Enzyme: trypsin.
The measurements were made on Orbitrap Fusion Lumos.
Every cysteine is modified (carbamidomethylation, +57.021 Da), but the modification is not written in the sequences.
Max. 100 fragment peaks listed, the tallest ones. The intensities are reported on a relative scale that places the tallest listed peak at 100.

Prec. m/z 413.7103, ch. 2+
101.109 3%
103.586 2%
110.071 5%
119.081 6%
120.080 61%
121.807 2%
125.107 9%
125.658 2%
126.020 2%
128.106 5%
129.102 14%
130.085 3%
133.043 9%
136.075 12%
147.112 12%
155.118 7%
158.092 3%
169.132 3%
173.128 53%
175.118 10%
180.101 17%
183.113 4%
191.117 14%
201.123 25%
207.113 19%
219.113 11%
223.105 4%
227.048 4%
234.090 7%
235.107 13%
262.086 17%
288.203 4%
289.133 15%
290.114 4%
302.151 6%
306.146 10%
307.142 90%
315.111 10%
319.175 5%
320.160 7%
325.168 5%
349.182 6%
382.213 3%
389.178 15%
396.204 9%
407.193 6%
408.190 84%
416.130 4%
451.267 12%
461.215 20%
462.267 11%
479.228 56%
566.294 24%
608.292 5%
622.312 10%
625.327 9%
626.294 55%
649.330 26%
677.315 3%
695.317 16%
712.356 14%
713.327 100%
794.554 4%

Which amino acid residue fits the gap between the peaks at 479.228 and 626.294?
Between the peaks lies a gap of 147.066, matching phenylalanine (F), for which the residue mass is 147.068.

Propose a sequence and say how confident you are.
LSFATCK (almost certain)

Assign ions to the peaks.
713.327 → y6
307.142 → y2
408.190 → y3
120.080 → immonium F
479.228 → y4
626.294 → y5
173.128 → a2
201.123 → b2
461.215 → y4-H2O
207.113 → int SF-CO
262.086 → int TC
695.317 → y6-H2O
289.133 → y2-H2O
129.102 → y1-H2O
191.117 → int FA-CO
235.107 → int SF
147.112 → y1
219.113 → int FA
306.146 → int SFA
133.043 → immonium C(cam)
234.090 → int TC-CO
320.160 → int FAT
407.193 → int SFAT
302.151 → int FAT-H2O
608.292 → y5-H2O
183.113 → b2-H2O
290.114 → y2-NH3
130.085 → y1-NH3

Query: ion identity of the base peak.
m/z 713.327, ion y6, the last 6 residues (SFATCK), charge 1+.

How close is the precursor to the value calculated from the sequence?
Since the calculated m/z is 413.7100, the error works out to +0.7 ppm.

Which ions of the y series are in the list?
y1, y2, y3, y4, y5 and y6.

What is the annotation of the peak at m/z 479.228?
The m/z 479.228 peak is y4, meaning the last 4 residues (ATCK), charge 1+.